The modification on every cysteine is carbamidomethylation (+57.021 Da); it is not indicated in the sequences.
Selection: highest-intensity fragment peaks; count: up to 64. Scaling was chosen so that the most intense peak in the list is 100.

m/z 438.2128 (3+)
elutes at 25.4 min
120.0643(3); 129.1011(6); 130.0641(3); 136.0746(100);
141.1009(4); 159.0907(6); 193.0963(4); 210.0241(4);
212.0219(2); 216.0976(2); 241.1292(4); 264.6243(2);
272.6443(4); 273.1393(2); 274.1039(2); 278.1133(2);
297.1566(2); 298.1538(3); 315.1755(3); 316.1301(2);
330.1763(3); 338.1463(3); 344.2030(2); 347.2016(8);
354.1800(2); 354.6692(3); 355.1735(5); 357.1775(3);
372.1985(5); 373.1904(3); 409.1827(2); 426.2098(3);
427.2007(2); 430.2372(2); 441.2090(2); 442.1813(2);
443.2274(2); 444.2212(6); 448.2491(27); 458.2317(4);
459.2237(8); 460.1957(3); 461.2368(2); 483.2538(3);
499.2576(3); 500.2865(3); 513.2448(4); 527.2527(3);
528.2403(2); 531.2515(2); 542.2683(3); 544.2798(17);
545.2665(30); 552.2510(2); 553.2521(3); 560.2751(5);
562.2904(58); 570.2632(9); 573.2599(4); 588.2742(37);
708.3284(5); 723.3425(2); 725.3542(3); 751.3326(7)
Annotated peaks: 120.0643 is y1 | 136.0746 is Imm-Y | 159.0907 is Imm-W | 216.0976 is internal-NT | 272.6443 is y5-H2O 2+ | 273.1393 is y5-NH3 2+ | 274.1039 is internal-ESG | 278.1133 is internal-YN | 298.1538 is b2-NH3 | 315.1755 is b2 | 330.1763 is y3-NH3 | 347.2016 is y3 | 354.1800 is y6-H2O 2+ | 354.6692 is y6-NH3 2+ | 372.1985 is internal-NTR | 426.2098 is b3-H2O | 427.2007 is b3-NH3 | 430.2372 is y4-H2O | 444.2212 is b3 | 448.2491 is y4 | 513.2448 is b4-H2O | 531.2515 is b4 | 544.2798 is y5-H2O | 545.2665 is y5-NH3 | 553.2521 is b9-NH3 2+ | 560.2751 is a5 | 562.2904 is y5 | 570.2632 is b5-H2O | 588.2742 is b5 | 708.3284 is y6-NH3 | 723.3425 is a6 | 725.3542 is y6 | 751.3326 is b6
Rank 1: KWESGYNTRAT (99%)
Modified residues: none
Chemical formula: C57H85N17O19
Precursor error: -3.2 ppm
Intensity explained: 79%
Protein match: Lysozyme C (LYZ, P61626)
Position in protein: 51-61
Organism: Homo sapiens
Measured neutral mass: 1311.617 Da
Order taken from the database: K1-W2, R9-A10

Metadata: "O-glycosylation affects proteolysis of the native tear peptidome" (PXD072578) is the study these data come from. Sample organism: Homo sapiens. Recorded for this sample: material: tear fluid; extract: endogenous peptides (10 kDa filtrate). The peptides were measured without protease digestion. Data were collected with HCD fragmentation on Orbitrap Eclipse.